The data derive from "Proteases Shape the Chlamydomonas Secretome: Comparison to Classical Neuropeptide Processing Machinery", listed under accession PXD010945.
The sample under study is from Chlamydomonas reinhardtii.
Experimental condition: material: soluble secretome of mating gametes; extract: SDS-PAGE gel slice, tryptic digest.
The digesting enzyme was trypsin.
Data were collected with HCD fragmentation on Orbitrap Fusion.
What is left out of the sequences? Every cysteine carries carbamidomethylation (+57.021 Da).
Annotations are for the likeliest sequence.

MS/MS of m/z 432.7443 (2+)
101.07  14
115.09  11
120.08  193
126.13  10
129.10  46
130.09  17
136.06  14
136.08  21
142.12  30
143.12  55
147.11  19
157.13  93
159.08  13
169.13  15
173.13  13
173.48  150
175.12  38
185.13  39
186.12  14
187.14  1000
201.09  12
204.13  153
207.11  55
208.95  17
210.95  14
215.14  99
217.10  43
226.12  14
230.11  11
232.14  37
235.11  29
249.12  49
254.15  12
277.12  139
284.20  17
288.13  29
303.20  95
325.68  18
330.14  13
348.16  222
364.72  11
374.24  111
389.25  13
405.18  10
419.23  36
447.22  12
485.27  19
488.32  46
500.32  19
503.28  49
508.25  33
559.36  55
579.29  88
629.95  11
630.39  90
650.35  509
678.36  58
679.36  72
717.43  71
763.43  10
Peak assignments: 147.11 -> y1; 204.13 -> y2; 303.20 -> y3; 374.24 -> y4; 503.28 -> y5; 650.35 -> y6; 325.68 -> y6(2+); 763.43 -> y7; 215.14 -> b2; 129.10 -> y1-H2O; 130.09 -> y1-NH3; 186.12 -> y2-H2O; 485.27 -> y5-H2O; 187.14 -> a2; 201.09 -> int. EA; 249.12 -> int. FE-CO; 277.12 -> int. FE; 330.14 -> int. FEA-H2O; 348.16 -> int. FEA; 447.22 -> int. FEAV; 120.08 -> Imm-F
Possible peptides:
#1 TIFEAVGK (99%)
Elemental formula: C40H65N9O12 | Calculated mass: 863.4753 Da | Intensity explained: 66% | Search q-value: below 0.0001 | From protein: Pyrroline-5-carboxylate reductase (CHLRE_03g154550v5, A8J7M2) | Neutral mass: 863.474 Da
Apparently also in the isolation window: ALVAFEGR/2 at m/z 431.74, with 175.12 -> y1; 185.13 -> b2; 232.14 -> y2; 284.20 -> b3; 508.25 -> y4; 579.29 -> y5; 678.36 -> y6